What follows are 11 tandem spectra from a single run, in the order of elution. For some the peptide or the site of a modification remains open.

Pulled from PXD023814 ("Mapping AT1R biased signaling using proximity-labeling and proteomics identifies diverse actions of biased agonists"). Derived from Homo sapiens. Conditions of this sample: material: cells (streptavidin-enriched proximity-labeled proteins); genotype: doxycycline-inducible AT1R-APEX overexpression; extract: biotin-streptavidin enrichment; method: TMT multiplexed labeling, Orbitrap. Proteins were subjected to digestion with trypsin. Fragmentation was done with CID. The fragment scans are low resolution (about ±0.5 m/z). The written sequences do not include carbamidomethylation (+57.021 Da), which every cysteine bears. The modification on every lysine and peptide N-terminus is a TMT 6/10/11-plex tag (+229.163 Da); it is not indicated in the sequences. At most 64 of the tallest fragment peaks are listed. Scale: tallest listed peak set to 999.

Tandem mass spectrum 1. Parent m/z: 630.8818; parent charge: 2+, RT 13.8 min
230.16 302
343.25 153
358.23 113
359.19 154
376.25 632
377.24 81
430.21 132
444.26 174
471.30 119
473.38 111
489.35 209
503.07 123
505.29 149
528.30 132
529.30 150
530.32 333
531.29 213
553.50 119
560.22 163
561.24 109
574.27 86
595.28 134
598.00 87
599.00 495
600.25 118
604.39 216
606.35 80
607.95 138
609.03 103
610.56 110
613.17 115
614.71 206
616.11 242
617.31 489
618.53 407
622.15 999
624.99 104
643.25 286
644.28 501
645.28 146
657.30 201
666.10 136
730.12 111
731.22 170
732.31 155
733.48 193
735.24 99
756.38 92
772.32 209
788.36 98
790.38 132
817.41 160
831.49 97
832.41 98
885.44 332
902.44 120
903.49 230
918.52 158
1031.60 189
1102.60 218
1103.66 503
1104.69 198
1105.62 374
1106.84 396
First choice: EATLGSPK
Reliability: probable
Modifications: only the fixed ones
Elemental formula: C50[13C]8H99N11[15N]2O17
Organism: Homo sapiens
Measured neutral mass: 1259.749 Da
Residues whose order the peaks leave open: none
Peaks accounted for:
622.15 → p-H2O++
376.25 → y1
644.28 → b4
617.31 → y4
885.44 → b7
531.29 → b3
560.22 → y3
359.19 → b1
645.28 → b4 isotope
430.21 → b2
902.44 → y7
358.23 → y1-H2O
473.38 → y2
788.36 → b6
831.49 → y6
377.24 → y1 isotope

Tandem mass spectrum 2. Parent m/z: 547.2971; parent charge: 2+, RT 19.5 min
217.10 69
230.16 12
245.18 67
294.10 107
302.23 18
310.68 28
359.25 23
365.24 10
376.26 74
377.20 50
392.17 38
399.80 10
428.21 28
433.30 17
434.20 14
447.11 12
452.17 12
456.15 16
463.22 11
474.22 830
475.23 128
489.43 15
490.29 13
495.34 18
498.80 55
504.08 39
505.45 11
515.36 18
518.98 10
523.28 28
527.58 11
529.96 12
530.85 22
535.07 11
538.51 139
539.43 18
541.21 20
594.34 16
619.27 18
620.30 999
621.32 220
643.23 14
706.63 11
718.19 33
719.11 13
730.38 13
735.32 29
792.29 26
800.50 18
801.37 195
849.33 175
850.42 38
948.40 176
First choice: unidentified
Measured neutral mass: 1092.580 Da

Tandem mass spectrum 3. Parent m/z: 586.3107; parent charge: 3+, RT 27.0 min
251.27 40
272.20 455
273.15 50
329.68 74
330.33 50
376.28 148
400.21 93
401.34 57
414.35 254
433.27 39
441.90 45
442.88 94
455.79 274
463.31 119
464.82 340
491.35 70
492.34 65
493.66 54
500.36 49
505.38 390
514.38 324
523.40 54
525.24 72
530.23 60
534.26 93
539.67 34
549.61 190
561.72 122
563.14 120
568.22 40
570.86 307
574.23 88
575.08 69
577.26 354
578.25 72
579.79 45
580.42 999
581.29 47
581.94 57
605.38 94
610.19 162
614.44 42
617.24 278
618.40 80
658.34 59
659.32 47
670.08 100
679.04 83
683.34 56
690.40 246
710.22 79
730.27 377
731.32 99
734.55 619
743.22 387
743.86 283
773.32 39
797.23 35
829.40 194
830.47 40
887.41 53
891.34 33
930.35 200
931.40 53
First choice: MSEIHTVLSEEPR
Reliability: secure
Modifications: only the fixed ones
Elemental formula: C72[13C]4H126N19[15N]O25S
Organism: Homo sapiens
Measured neutral mass: 1755.910 Da
Residues whose order the peaks leave open: M1-E3, P12-R13
Peaks accounted for:
580.42 → p-H2O+++
734.55 → b11-H2O++
272.20 → y2
505.38 → b7-H2O++
743.22 → b11++
730.27 → y6
577.26 → b3
464.82 → b6++
514.38 → b7++
570.86 → b8++
617.24 → y5
455.79 → b6-H2O++
414.35 → b5++
690.40 → b4
930.35 → y8
829.40 → y7
561.72 → b8-H2O++
670.08 → b10-H2O++
731.32 → y6 isotope
605.38 → b9-H2O++
534.26 → y9++
679.04 → b10++
618.40 → y5 isotope
578.25 → b3 isotope
530.23 → y4
931.40 → y8 isotope
614.44 → b9++
830.47 → y7 isotope

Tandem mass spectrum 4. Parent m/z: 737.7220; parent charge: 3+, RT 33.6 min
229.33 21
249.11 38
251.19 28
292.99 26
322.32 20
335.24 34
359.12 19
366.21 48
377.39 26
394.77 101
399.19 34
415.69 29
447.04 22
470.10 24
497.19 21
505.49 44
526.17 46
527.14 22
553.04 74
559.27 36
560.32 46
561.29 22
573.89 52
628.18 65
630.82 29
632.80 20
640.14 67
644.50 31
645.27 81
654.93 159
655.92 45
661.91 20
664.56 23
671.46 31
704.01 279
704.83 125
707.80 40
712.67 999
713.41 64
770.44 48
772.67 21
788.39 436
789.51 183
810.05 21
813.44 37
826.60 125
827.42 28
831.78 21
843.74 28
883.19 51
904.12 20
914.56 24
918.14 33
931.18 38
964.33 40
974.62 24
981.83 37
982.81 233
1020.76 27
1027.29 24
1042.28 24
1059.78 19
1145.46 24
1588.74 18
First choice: not identified
Measured neutral mass: 2210.144 Da

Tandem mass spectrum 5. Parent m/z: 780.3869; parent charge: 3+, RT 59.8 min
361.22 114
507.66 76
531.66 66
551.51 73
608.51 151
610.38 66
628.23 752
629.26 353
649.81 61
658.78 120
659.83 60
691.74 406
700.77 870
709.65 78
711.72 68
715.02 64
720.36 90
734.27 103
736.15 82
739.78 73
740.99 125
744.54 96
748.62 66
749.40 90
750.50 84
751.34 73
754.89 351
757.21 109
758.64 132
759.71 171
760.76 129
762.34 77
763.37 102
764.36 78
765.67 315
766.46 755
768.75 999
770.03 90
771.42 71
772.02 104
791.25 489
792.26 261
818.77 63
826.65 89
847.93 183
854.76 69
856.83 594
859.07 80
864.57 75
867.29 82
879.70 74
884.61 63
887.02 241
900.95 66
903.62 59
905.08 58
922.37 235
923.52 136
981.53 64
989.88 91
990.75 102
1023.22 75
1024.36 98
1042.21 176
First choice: not identified
Measured neutral mass: 2338.139 Da

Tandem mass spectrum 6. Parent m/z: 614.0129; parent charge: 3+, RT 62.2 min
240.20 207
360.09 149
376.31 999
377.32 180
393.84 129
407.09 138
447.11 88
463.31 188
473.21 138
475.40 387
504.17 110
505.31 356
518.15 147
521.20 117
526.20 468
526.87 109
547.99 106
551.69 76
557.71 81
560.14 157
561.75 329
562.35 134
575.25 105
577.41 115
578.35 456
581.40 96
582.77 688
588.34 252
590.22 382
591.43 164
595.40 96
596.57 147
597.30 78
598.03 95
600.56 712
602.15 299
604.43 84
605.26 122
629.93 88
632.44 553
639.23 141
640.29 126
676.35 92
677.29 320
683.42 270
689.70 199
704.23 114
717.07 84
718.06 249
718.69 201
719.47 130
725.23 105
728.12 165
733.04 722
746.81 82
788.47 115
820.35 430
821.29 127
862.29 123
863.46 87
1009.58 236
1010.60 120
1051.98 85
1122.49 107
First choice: unassigned
Measured neutral mass: 1839.017 Da

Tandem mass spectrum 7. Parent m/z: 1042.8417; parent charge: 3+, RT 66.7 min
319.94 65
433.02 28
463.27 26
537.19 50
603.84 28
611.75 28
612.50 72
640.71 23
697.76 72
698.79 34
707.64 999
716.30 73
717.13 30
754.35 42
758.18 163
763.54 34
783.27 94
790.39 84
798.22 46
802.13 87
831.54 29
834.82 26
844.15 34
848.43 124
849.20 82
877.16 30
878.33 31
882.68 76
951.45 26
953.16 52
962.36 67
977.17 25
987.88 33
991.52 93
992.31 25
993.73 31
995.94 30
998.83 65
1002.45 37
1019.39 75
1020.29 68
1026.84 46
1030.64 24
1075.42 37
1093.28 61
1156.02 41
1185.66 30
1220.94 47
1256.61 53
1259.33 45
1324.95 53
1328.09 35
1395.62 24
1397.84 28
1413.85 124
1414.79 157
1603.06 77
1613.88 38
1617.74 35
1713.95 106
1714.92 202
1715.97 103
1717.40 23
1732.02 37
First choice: SGVDQMDLFGDMSTPPDLNSPTESK
Reliability: probable
Modifications: only the fixed ones
Elemental formula: C127[13C]8H214N30[15N]2O48S2
Organism: Homo sapiens
Measured neutral mass: 3125.503 Da
Residues whose order the peaks leave open: S1-Q5, M6-D7, G10-M12, P15-L18, N19-S20, P21-E23, S24-K25
Peaks accounted for:
707.64 → y11++
758.18 → y12++
1413.85 → y11
848.43 → b14-H2O++
991.52 → y7
790.39 → y5
716.30 → b5
962.36 → b7
953.16 → y16++
754.35 → b12-H2O++
1075.42 → b8
763.54 → b12++
717.13 → b5 isotope
463.27 → y2
1395.62 → y11-H2O

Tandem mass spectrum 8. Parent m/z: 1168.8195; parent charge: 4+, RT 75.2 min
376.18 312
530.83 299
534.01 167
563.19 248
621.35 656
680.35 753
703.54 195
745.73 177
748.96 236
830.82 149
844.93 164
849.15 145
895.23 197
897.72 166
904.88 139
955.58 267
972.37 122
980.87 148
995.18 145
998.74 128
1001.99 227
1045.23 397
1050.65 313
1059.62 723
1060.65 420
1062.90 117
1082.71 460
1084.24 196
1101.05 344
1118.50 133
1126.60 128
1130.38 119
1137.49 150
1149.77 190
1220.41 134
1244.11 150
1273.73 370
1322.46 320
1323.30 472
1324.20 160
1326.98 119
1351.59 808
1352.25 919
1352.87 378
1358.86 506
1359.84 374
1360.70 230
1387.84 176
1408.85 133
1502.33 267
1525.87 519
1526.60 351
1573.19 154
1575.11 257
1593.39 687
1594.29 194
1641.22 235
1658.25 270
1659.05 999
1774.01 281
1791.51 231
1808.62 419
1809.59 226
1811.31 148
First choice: AFDEDEDDPYVPMRPGVATPLVSSSDYMPMAPQNVSASK
Reliability: probable
Modifications: only the fixed ones
Elemental formula: C198[13C]8H317N47[15N]2O68S3
Organism: Homo sapiens
Measured neutral mass: 4671.249 Da
Residues whose order the peaks leave open: A1-D3, E4-D7, D8-P9, Y10-P12, M13-R14, P15-A18, T19-V22, S23-Y27, P29-A31, P32-V35, S36-S38
Peaks accounted for:
1059.62 → y8
621.35 → y4
1525.87 → y27++
1358.86 → y11
1060.65 → y8 isotope
1359.84 → y11 isotope
1322.46 → b22++
376.18 → y1
1658.25 → b28++
955.58 → b14++
563.19 → b3
703.54 → y5-NH3
745.73 → y12++
1137.49 → y30+++
1811.31 → y32++
1220.41 → y21++

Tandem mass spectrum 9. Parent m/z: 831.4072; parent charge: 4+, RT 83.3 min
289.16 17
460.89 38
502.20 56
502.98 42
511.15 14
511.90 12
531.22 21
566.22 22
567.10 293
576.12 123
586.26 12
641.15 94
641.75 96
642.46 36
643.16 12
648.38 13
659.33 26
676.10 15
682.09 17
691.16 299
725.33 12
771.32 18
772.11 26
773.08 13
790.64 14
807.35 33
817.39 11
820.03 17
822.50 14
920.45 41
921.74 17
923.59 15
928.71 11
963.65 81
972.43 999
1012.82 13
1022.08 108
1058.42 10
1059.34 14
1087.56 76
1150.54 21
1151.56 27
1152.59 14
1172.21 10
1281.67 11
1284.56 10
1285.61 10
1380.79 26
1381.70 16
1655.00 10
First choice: VMSEMLTEMVPGQEDSSDLELLQELNR
Reliability: probable
Modifications: only the fixed ones
Elemental formula: C136[13C]4H233N34[15N]O51S3
Organism: Homo sapiens
Measured neutral mass: 3321.600 Da
Residues whose order the peaks leave open: V1-M5, P11-L22, E24-L25, N26-R27
Peaks accounted for:
972.43 → y17++
691.16 → b10++
576.12 → b8++
641.75 → b9++
963.65 → y17-NH3++
920.45 → b6
460.89 → b6++
807.35 → b5
1151.56 → y20++
1380.79 → b10
659.33 → y5
531.22 → y4
1150.54 → b8
289.16 → y2
1381.70 → b10 isotope

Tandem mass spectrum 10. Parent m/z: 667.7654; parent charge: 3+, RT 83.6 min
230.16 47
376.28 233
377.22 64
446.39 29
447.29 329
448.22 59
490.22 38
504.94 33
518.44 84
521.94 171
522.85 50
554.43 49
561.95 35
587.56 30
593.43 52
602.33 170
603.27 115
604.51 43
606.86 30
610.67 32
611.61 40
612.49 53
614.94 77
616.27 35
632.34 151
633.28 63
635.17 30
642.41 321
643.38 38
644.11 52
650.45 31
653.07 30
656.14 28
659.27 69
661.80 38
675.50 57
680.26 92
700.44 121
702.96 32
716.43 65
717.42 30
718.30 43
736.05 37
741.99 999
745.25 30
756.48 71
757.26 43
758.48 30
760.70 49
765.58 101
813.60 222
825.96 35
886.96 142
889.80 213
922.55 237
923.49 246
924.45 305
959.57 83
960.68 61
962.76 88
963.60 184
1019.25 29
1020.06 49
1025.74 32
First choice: FLLLGLRPFIPEK
Reliability: probable
Modifications: only the fixed ones
Elemental formula: C93[13C]8H163N19[15N]2O20
Organism: Homo sapiens
Measured neutral mass: 2000.274 Da
Residues whose order the peaks leave open: F1-L2, L6-R7, P8-I10, P11-E12
Peaks accounted for:
376.28 → y1
521.94 → b7++
602.33 → y3
959.57 → y6
614.94 → y8++
716.43 → b4
960.68 → y6 isotope
490.22 → b2
717.42 → b4 isotope

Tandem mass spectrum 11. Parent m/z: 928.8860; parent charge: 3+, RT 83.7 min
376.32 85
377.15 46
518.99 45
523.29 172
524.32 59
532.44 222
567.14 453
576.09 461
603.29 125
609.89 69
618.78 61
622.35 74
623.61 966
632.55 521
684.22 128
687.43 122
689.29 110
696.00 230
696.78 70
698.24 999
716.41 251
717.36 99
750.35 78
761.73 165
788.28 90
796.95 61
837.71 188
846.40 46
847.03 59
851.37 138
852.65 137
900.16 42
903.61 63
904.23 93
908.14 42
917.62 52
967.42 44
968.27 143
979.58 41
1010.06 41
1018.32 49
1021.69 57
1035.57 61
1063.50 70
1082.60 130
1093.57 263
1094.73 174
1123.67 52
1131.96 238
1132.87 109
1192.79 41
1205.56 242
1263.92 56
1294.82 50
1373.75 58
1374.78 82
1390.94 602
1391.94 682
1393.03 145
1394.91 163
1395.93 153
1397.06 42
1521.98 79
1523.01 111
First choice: FLIIPLHSLMPTVNQTQVFK
Reliability: secure
Modifications: only the fixed ones
Elemental formula: C126[13C]8H216N28[15N]2O31S
Organism: Homo sapiens
Measured neutral mass: 2783.636 Da
Residues whose order the peaks leave open: F1-I3, P5-H7, P11-T12
Peaks accounted for:
698.24 → b10++
1390.94 → y10
632.55 → b9++
576.09 → b8++
1093.57 → y7
716.41 → b4
1205.56 → b19++
1131.96 → b18++
696.00 → y10++
532.44 → b7++
837.71 → b13-H2O++
1094.73 → y7 isotope
523.29 → y2
761.73 → y11++
1394.91 → b10
1395.93 → b10 isotope
851.37 → y5
852.65 → y13-H2O++
1082.60 → b17++ or y17-H2O++
603.29 → b3
717.36 → b4 isotope
376.32 → y1
1521.98 → y11
750.35 → y4
622.35 → y3
1063.50 → b7
903.61 → b14++
796.95 → b12++
524.32 → y2 isotope
1373.75 → y10-NH3
1263.92 → b9
1018.32 → b16++
846.40 → b13++
967.42 → b15++
1192.79 → y8
979.58 → y6